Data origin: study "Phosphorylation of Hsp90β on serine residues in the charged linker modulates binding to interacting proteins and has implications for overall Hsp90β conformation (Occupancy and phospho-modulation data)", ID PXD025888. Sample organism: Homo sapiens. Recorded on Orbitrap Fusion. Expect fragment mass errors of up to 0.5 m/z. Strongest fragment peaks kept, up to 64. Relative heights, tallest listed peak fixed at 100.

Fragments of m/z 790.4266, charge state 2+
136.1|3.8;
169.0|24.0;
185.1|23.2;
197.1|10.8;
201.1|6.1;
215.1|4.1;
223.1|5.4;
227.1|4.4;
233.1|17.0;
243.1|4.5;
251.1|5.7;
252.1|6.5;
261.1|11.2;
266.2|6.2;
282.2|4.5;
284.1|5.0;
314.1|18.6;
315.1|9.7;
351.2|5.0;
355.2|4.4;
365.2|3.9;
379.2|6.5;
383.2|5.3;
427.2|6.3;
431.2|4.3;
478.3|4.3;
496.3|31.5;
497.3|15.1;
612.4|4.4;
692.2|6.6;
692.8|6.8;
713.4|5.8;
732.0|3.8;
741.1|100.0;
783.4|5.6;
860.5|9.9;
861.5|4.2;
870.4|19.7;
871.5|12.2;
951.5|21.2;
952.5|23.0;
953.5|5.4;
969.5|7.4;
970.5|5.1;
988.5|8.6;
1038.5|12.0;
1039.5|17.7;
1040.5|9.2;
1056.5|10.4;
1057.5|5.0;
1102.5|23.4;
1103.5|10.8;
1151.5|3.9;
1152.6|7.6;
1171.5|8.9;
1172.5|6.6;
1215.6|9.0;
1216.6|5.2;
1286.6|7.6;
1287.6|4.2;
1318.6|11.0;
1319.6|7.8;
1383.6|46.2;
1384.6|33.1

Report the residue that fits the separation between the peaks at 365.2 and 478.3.
The gap is 113.1, which matches leucine or isoleucine (L/I), residue mass 113.1.

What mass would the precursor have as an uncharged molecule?
The neutral mass is 1578.839 Da, from (m/z − 1.00728) × 2.

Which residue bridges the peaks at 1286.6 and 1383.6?
Spacing 97.0 -> proline (P), residue mass 97.1.

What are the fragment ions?
m/z 185.1: y1 +R(+10)
m/z 612.4: y5
m/z 713.4: y6 +T
m/z 860.5: y7 +F
m/z 988.5: y8 +Q
m/z 1102.5: y9 +N
m/z 1215.6: y10 +I
m/z 1286.6: y11 +A
m/z 1383.6: y12 +P
m/z 741.1: y13++ +P
m/z 197.1: b2 +VP
m/z 365.2: b4 +PA
m/z 478.3: b5 +I
m/z 282.2: y2-H2O
m/z 951.5: b9-NH3
m/z 169.0: a2
m/z 266.2: a3
m/z 861.5: y7 M+1
m/z 1103.5: y9 M+1
m/z 1216.6: y10 M+1
m/z 1287.6: y11 M+1
m/z 1384.6: y12 M+1

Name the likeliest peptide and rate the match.
VPPAINQFTQALDR(+10) [0.99]

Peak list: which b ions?
b2, b4 and b5.